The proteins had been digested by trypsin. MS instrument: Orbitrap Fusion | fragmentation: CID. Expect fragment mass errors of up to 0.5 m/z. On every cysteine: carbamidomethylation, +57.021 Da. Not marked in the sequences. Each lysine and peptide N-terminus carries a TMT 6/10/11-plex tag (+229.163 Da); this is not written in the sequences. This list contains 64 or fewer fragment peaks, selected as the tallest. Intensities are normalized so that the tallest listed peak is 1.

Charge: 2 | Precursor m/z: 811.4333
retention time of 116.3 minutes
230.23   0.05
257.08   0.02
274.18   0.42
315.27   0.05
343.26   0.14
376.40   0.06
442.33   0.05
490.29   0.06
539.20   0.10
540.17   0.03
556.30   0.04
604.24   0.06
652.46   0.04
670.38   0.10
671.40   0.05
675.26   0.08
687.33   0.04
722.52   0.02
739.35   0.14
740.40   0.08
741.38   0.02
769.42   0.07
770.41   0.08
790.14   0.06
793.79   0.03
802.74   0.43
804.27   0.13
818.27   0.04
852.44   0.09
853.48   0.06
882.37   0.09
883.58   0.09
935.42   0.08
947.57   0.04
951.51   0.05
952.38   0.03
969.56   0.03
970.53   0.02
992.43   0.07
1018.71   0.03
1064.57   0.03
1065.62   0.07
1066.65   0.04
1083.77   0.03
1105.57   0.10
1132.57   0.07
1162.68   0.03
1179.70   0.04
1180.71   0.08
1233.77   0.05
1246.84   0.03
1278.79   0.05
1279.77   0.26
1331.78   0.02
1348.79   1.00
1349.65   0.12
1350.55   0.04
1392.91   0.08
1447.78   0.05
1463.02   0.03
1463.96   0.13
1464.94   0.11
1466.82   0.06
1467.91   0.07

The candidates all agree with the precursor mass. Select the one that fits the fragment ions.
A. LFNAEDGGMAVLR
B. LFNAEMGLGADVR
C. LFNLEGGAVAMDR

B
Matching the b and y ions to the spectrum gives 11 for A, 20 for B and 7 for C.

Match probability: 99%
Fragment matches:
274.18 y2
687.33 y7
818.27 y8
947.57 y9
1132.57 y11
1279.77 y12
343.26 b1
490.29 b2
604.24 b3
675.26 b4
804.27 b5
935.42 b6
992.43 b7
1105.57 b8
1162.68 b9
1233.77 b10
1348.79 b11
1447.78 b12
257.08 y2-NH3
442.33 y4-H2O
670.38 y7-NH3
1331.78 b11-NH3
315.27 a1
802.74 precursor-H2O++
671.40 y7-NH3 isotope
1349.65 b11 isotope